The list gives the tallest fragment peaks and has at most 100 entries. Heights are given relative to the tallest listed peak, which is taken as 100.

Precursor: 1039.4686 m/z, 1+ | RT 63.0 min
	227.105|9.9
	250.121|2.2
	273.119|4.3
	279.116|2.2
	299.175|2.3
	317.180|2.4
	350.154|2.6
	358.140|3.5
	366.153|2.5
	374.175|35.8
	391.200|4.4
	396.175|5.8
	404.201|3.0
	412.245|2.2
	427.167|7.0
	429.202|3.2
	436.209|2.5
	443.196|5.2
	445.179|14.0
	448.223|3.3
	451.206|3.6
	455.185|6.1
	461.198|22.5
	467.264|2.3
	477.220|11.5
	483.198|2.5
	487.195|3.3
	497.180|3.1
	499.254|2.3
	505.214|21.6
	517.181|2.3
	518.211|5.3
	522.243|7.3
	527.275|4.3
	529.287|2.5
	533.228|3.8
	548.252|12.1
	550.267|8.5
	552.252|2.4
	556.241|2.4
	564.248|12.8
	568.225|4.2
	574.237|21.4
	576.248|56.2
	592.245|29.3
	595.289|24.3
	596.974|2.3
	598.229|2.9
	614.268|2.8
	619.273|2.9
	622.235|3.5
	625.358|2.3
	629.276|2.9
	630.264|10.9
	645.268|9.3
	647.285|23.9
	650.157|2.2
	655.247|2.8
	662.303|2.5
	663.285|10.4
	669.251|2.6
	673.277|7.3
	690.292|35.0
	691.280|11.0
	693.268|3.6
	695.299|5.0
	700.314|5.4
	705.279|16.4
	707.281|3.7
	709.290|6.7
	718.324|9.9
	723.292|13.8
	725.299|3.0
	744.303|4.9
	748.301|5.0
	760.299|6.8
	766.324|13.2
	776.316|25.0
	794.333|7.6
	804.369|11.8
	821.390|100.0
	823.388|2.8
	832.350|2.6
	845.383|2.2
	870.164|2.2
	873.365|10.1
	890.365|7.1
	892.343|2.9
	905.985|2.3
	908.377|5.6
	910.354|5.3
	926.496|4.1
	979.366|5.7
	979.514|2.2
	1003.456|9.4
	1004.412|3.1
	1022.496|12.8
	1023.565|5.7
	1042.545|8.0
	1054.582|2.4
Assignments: 317.180: y3, 448.223: y4, 595.289: y5, 821.390: y7, 445.179: b4, 592.245: b5, 723.292: b6, 794.333: b7, 908.377: b8, 299.175: y3-H2O, 804.369: y7-NH3, 427.167: b4-H2O, 574.237: b5-H2O, 705.279: b6-H2O, 776.316: b7-H2O, 890.365: b8-H2O, 564.248: a5, 695.299: a6, 766.324: a7, 350.154: int FMA, 358.140: int MPE, 374.175: int PEF, 505.214: int MPEF, 576.248: int PEFMA, 690.292: int PEFMAN
Ranking:
#1 SMPEFMANL (very high, 99%)
Modifications: none
Theoretical neutral mass: 1038.4514 Da
Mass error: +9.5 ppm
Bond coverage: 6 of 8
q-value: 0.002
Measured neutral mass: 1038.461 Da

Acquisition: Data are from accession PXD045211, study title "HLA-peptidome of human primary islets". Source species: Homo sapiens. Sample details: material: pancreatic islets; clinical group: non-diabetic donor; treatment: none (untreated); extract: HLA class I-bound peptides (W6/32 immunoprecipitation). Take into account that no protease digestion was applied to these peptides. Data were collected on timsTOF SCP.